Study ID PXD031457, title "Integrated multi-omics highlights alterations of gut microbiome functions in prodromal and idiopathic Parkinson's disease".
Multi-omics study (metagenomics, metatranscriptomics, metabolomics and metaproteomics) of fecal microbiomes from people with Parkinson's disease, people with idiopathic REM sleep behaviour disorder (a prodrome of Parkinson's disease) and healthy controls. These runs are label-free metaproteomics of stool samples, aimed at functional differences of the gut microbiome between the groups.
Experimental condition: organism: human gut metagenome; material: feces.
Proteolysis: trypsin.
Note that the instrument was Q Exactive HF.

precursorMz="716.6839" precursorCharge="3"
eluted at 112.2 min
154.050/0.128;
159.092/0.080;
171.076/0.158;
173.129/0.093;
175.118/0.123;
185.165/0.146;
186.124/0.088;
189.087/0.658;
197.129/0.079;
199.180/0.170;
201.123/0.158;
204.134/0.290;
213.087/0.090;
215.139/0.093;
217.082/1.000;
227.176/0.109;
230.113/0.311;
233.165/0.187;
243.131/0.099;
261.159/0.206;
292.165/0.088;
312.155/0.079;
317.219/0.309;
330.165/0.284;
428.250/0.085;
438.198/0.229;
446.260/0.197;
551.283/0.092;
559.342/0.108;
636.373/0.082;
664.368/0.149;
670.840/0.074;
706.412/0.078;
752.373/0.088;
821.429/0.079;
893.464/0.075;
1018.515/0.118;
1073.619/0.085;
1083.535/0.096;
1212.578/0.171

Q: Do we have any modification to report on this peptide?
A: No modification to report.

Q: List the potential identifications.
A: {"SELLSDYKEDFDFIELGK": "99%"}

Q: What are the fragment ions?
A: internal LS-CO = 173.13; y2-H2O = 186.12; a2 = 189.09; internal LL-CO = 199.18; internal LS = 201.12; y2 = 204.13; internal EL-CO = 215.14; b2 = 217.08; internal LL = 227.18; internal FI-CO = 233.17; internal EL = 243.13; internal FI = 261.16; internal YK = 292.17; b3-H2O = 312.16; y3 = 317.22; b3 = 330.17; y4-H2O = 428.25; y4 = 446.26; y5 = 559.34; y11 2+ = 670.84; y6 = 706.41; y12 2+ = 752.37; y9 = 1083.54; y10 = 1212.58